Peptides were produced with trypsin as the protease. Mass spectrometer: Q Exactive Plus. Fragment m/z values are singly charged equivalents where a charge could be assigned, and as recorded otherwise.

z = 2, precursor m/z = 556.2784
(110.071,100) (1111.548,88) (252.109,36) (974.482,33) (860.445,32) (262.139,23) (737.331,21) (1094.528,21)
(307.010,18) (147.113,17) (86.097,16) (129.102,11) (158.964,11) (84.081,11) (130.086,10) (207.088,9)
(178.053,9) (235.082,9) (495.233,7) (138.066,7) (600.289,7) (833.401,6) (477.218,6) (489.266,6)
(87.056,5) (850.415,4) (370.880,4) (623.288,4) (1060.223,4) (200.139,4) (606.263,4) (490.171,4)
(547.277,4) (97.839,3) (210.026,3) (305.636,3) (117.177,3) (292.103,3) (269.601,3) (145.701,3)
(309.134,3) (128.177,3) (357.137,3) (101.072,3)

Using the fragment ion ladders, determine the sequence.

With m/z 556.2784 and charge 2+, the precursor has a neutral mass of 1110.542 Da.

y series, C-terminal residue first, counted from water plus a proton (19.018):
y1 147.113: +128.095 = K
y2 262.139: +115.026 = D
y4 489.266: +227.127 = maybe A + R, or L/I + N, or Q + V; order not shown
y 860.445: +371.179 = residues not identified by this step
y 974.482: +114.037 = N
From the final y ion to the full peptide (MH+): 137.07 = H

b series | from N-terminus | start H+ (1.007):
b2 252.109: +251.102 = maybe H + N; order not shown
b 495.233: +243.124 = maybe D + K, or R + S; order not shown
b 623.288: +128.055 = Q
b 737.331: +114.043 = N
b 850.415: +113.084 = L/I
The last b ion falls 243.12 short of MH+ minus water, which corresponds to maybe D + K, or R + S; order not shown

These singly charged ions give only part of the sequence: HN[gap 243.124]QNLDK. Any L could be I.

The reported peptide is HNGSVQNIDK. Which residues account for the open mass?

- GSV: calculated 243.122, observed 243.124
Calculated mass 1110.542 Da; observed 1110.542 Da.

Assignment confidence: 99%
Peak annotations: 147.113 y1, 262.139 y2, 489.266 y4, 860.445 y8, 974.482 y9, 252.109 b2, 495.233 b5, 623.288 b6, 737.331 b7, 850.415 b8, 129.102 y1-H2O, 130.086 y1-NH3, 235.082 b2-NH3, 292.103 b3-NH3, 477.218 b5-H2O, 606.263 b6-NH3, 547.277 precursor-H2O²⁺, 1111.548 precursor, 84.081 imm. K-NH3, 86.097 imm. L/I, 87.056 imm. N, 101.072 imm. Q, 110.071 imm. H